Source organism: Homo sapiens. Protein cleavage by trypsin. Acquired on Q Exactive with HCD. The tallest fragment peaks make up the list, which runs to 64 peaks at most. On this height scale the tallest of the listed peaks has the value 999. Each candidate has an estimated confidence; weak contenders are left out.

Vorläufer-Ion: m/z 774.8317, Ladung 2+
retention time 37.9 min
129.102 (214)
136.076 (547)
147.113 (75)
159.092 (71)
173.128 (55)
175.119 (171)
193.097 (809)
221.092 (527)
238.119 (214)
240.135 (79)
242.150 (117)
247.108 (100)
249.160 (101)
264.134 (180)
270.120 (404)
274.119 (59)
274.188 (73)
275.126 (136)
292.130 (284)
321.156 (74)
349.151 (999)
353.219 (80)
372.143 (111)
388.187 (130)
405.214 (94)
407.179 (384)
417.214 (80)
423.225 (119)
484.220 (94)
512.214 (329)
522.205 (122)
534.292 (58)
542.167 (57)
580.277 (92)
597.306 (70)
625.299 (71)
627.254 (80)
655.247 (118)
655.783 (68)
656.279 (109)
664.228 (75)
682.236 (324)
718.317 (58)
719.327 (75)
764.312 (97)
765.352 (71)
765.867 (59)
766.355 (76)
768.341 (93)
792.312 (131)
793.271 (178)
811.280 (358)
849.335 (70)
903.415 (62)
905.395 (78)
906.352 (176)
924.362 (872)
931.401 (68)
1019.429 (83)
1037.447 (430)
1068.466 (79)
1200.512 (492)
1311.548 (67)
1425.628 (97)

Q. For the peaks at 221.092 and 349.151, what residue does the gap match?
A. The interval measures 128.059 and matches glutamine (Q), residue mass 128.059.

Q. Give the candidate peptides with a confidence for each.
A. GYQYILEC(cam)DHHGG
Confidence: 0.99

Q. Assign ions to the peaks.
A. imm. Y at 136.076; a2 at 193.097; b2 at 221.092; internal-YQ-CO at 264.134; y3 at 270.120; internal-HH at 275.126; internal-YQ at 292.130; a3 at 321.156; b3 at 349.151; internal-QYI at 405.214; y4 at 407.179; a4 at 484.220; b4 at 512.214; y5 at 522.205; internal-EC(cam)DH at 542.167; a5 at 597.306; b5 at 625.299; y11-H2O++ at 655.783; y11-NH3++ at 656.279; y6-H2O at 664.228; y6 at 682.236; y7-H2O at 793.271; y7 at 811.280; y8-H2O at 906.352; y8 at 924.362; y9-H2O at 1019.429; y9 at 1037.447; y10 at 1200.512; y11-NH3 at 1311.548

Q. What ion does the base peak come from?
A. Ion b3 is the peak at m/z 349.151: the first 3 residues (GYQ), charge 1+.

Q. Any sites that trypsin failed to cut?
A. No site was missed.

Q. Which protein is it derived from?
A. Beta-crystallin A3 (CRYBA1, P05813), residues 178 to 190.